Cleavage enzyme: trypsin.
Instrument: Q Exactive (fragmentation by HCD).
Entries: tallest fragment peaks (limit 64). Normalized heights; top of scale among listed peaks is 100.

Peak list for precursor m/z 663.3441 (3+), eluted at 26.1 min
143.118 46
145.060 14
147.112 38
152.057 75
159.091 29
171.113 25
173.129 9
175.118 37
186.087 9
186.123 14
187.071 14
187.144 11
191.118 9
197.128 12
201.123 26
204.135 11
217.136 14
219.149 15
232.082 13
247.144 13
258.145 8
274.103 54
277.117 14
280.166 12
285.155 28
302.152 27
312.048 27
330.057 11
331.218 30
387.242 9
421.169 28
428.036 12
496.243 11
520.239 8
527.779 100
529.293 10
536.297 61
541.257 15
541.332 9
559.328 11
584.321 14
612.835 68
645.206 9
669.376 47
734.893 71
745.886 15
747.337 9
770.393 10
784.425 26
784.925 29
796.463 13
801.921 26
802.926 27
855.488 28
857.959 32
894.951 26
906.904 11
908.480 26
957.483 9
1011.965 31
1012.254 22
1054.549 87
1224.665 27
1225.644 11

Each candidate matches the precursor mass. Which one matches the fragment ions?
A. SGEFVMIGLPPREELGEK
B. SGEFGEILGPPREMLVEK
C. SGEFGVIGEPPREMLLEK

The answer is SGEFVMIGLPPREELGEK, option A.

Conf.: 99%
Assigned peaks: [(145.060, "b2"), (147.112, "y1"), (258.145, "y2-H2O"), (274.103, "b3"), (302.152, "internal MIG"), (421.169, "b4"), (520.239, "b5"), (527.779, "y9^2+"), (584.321, "y10^2+"), (612.835, "y11^2+"), (669.376, "y12^2+"), (734.893, "y13^2+"), (784.425, "y14^2+"), (784.925, "y14^2+ iso1"), (857.959, "y15^2+"), (1054.549, "y9"), (1224.665, "y11")]